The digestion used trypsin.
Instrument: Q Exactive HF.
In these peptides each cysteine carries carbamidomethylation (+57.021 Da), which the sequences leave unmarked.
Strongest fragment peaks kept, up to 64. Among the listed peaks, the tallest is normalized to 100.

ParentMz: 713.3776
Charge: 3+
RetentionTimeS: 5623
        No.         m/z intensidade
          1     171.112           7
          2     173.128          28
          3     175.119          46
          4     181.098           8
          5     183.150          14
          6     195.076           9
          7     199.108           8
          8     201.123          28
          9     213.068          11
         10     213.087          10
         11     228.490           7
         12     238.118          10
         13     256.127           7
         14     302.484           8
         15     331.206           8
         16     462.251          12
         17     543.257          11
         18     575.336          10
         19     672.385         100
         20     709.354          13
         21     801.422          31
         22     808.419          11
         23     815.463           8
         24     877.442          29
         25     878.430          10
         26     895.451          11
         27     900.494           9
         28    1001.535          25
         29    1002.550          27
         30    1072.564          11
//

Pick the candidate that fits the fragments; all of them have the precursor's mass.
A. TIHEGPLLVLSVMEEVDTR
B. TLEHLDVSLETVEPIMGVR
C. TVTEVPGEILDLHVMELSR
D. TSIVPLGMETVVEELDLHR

Option B.

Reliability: secure
Matched peaks:
672.385 y6
175.119 y1
801.422 y7
877.442 b8-H2O
173.128 internal SL-CO
201.123 internal SL
1001.535 y9
709.354 b6
462.251 y4
808.419 b7
895.451 b8
575.336 y5
900.494 y8
331.206 y3